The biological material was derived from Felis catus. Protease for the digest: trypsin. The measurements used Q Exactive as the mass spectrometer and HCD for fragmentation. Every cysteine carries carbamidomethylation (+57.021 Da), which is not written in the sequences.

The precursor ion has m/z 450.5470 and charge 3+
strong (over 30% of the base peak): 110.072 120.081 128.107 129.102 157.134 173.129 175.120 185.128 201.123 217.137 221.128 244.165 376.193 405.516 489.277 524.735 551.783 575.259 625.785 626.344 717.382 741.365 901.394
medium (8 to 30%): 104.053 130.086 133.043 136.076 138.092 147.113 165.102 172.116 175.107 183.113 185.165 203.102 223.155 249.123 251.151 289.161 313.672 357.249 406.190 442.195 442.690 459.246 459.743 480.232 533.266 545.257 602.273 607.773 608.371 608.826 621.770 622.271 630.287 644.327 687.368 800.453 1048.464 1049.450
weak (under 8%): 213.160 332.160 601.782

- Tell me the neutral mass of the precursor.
  The calculation (m/z − 1.00728) × 3 returns 1348.619 Da.

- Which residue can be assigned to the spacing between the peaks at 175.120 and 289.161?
  The residue mass of asparagine (N) is 114.043, which matches the gap of 114.041.

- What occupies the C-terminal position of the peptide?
  It is arginine (R).

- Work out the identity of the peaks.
  110.072: imm H, 120.081: imm F, 133.043: imm C(cam), 173.129: a2, 175.107: internal TT-CO, 175.120: y1, 183.113: b2-H2O, 201.123: b2, 203.102: internal TT, 221.128: internal TF-CO, 223.155: internal HL-CO, 249.123: internal TF, 251.151: internal HL, 289.161: y2, 313.672: y5^2, 376.193: y3, 442.195: y7-H2O^2, 442.690: y7-NH3^2, 489.277: y4, 524.735: y8^2, 575.259: y9^2, 625.785: y10^2, 741.365: y6, 901.394: y7, 1048.464: y8

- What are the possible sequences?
  VTTFCDHLSNR (prob. 99%)